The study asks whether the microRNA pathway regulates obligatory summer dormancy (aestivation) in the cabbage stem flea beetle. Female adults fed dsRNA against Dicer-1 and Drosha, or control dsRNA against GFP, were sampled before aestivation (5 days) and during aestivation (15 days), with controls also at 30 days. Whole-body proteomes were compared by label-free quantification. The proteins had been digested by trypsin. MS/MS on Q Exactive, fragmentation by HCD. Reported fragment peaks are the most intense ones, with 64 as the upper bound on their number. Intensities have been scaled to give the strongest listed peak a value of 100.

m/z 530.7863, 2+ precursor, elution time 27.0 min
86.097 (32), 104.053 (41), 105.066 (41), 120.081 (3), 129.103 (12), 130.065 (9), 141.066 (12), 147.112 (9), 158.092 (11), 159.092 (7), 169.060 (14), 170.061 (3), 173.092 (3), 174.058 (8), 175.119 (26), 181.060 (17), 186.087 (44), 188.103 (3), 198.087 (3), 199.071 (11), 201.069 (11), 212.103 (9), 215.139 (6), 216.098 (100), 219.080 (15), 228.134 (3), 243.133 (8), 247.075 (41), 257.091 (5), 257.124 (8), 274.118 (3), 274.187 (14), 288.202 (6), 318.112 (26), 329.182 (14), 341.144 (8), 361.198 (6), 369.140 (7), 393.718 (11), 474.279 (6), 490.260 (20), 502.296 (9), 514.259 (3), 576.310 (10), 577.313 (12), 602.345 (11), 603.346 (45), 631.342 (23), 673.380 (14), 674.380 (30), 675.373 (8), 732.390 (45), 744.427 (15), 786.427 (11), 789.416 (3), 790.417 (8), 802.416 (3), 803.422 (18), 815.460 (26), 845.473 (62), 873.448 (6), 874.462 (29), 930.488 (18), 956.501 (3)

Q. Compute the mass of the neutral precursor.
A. It is 1059.558 Da, since (m/z − 1.00728) × 2 gives that value.

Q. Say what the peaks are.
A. y1 175.119 | y2 274.187 | y4 490.260 | y5 603.346 | y6 732.390 | y7 845.473 | b2 216.098 | b3 329.182 | y1-NH3 158.092 | y8-NH3 956.501 | b2-H2O 198.087 | b2-NH3 199.071 | a2 188.103 | imm. L/I 86.097

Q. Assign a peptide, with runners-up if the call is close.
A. SQLELSQ(+0.98)VR
How sure: firm, 98%

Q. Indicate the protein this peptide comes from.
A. Myosin heavy chain, muscle (PSYICH_LOCUS1747, A0A9P0CBR1), residues 1558 to 1566.

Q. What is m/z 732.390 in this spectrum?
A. mz=732.390; ion=y6; description=the last 6 residues (ELSQVR), charge 1+

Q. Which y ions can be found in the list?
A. y1, y2, y4, y5, y6 and y7.

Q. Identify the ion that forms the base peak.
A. m/z 216.098 = b2; the first 2 residues (SQ), charge 1+.